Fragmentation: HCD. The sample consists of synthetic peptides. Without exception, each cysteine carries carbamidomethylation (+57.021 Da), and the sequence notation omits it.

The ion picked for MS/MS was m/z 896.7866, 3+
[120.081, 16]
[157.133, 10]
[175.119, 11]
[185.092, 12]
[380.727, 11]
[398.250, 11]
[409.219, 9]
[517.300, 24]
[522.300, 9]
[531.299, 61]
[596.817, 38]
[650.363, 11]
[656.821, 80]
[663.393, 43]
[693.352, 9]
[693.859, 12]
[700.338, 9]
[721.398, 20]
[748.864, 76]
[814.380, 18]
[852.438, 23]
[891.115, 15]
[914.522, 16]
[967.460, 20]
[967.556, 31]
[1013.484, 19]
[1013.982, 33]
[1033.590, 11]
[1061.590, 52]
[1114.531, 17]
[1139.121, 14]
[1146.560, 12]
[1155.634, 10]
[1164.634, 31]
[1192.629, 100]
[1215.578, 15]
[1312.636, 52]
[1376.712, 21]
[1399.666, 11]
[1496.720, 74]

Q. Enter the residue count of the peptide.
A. Peptide length = 25 residues.

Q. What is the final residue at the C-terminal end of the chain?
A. Arginine (R)

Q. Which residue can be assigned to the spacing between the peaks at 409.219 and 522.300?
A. The residue matching the gap of 113.081 is leucine or isoleucine (L/I), residue mass 113.084.

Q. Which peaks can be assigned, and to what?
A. 1192.629 is b12, 656.821 is y11++, 748.864 is y13++, 1496.720 is y13, 531.299 is b11++, 1312.636 is y11, 1061.590 is b11, 663.393 is b7, 596.817 is b12++, 1013.982 is y18++ M+1, 1164.634 is a12, 852.438 is y7, 1376.712 is b14, 967.460 is y8, 721.398 is y6, 1013.484 is y18++, 814.380 is y14++, 1114.531 is y9, 914.522 is b10, 120.081 is F immonium, 891.115 is parent-NH3+++, 1215.578 is y10, 185.092 is internal PS, 398.250 is b4, 1399.666 is y12, 380.727 is b8++, 175.119 is y1, 650.363 is y5, 1033.590 is a11, 157.133 is a2, 409.219 is y3, 522.300 is y4, 700.338 is y12++

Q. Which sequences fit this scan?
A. ALGRPPAPPGFMPSPTFDMAQLYAR
Confidence: firm, 99%

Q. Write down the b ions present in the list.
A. b4, b7, b8, b10, b11, b12 and b14.

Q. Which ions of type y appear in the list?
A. y1, y3, y4, y5, y6, y7, y8, y9, y10, y11, y12, y13, y14 and y18.